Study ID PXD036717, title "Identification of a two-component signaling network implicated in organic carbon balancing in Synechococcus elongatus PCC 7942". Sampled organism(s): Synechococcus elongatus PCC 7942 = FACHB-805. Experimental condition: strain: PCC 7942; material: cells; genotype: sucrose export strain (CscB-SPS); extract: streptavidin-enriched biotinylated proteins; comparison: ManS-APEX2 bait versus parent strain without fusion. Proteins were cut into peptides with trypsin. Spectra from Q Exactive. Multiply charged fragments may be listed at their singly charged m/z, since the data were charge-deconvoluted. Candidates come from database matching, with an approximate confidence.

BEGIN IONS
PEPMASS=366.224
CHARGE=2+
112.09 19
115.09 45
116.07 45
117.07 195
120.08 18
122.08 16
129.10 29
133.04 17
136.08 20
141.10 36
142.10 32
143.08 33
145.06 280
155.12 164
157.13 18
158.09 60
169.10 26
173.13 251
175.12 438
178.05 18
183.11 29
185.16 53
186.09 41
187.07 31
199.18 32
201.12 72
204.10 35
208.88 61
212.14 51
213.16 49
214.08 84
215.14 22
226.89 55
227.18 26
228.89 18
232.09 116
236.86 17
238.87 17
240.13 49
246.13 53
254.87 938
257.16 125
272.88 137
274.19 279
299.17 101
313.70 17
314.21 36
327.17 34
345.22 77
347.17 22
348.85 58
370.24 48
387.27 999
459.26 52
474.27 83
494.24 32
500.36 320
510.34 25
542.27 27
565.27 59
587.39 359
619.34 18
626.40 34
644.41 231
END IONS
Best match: SGSIIVR
Confidence in the match: 99%
Formula: C31H58N10O10
Monoisotopic mass: 730.4337 Da
Intensity explained: 62%
Cleavages seen: 6 of 6
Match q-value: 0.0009
From protein: Large ribosomal subunit protein bL27 (rpmA, Q9Z3H6)
Location: 33-39
Species: Synechococcus elongatus
Precursor neutral mass: 730.433 Da
Stretches of unproven order: none
Labelled peaks: [(112.09, "Imm-R-NH3"), (117.07, "a2"), (145.06, "b2"), (158.09, "y1-NH3"), (173.13, "internal-SI-CO"), (175.12, "y1"), (183.11, "internal-SI-H2O"), (185.16, "internal-IV-CO"), (199.18, "internal-II-CO"), (201.12, "internal-SI"), (204.10, "a3"), (213.16, "internal-IV"), (214.08, "b3-H2O"), (227.18, "internal-II"), (232.09, "b3"), (257.16, "y2-NH3"), (274.19, "y2"), (313.70, "y6-H2O 2+"), (314.21, "internal-SII"), (327.17, "b4-H2O"), (370.24, "y3-NH3"), (387.27, "y3"), (500.36, "y4"), (587.39, "y5"), (626.40, "y6-H2O"), (644.41, "y6")]